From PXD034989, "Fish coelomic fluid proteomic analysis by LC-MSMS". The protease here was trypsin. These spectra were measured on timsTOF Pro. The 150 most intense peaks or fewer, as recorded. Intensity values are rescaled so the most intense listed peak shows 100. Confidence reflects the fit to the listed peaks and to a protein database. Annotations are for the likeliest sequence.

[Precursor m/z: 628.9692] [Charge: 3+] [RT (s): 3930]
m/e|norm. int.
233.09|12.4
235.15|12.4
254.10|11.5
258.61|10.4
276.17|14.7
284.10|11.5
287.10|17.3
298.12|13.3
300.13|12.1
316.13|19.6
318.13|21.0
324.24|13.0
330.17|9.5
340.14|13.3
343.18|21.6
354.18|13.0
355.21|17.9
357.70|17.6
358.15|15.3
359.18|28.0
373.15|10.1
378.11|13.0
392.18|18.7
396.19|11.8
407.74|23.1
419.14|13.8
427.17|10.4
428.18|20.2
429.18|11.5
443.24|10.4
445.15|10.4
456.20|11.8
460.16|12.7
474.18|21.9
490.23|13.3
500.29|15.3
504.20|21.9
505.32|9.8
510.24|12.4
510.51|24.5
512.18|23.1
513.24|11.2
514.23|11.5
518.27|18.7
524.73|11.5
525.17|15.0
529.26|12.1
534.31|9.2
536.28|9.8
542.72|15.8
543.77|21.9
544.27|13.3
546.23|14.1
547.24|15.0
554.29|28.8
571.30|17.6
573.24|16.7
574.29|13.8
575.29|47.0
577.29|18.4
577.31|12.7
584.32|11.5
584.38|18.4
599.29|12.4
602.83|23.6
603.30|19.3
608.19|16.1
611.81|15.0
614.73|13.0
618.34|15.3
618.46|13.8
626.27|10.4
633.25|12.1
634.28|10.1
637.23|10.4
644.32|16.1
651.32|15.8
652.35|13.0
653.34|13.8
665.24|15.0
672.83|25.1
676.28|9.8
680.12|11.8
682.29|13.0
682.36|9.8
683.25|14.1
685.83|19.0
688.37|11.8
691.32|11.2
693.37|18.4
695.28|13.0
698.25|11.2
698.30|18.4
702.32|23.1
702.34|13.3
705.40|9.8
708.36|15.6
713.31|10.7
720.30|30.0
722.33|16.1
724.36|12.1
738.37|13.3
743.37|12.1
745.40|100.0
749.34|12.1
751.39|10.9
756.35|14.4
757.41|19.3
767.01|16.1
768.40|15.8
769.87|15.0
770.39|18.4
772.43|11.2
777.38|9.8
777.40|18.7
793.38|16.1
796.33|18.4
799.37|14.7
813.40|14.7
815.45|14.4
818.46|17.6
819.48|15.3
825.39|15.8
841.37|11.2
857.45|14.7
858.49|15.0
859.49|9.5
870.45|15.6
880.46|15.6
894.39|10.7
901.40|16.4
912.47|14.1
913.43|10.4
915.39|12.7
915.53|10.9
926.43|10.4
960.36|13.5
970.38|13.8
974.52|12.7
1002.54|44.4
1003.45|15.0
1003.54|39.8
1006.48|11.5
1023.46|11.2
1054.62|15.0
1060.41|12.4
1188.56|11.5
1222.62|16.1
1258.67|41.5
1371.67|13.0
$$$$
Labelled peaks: y3 355.21; y4 518.27; y5 575.29; y6 688.37; y7 745.40; y8 858.49; y10 1002.54; y12 1222.62; y12 2+ 611.81; b3 330.17; b6 720.30; y11-H2O 2+ 574.29; y12-NH3 2+ 603.30; GYHA internal 429.18; y8 iso1 859.49; y10 iso1 1003.54
Call: SLEWM[Oxidation]GYSGLGLGYHAK
P(correct): 0.99
Modifications: oxidation on M5 | Calculated monoisotopic mass: 1883.8876 Da | Mass error: -1.0 ppm | Bond coverage: 10 of 16 | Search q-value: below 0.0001 | Observed mass: 1883.886 Da | Order not fixed by the main ion series: S1-E3, W4-M5, S8-G9, H15-K17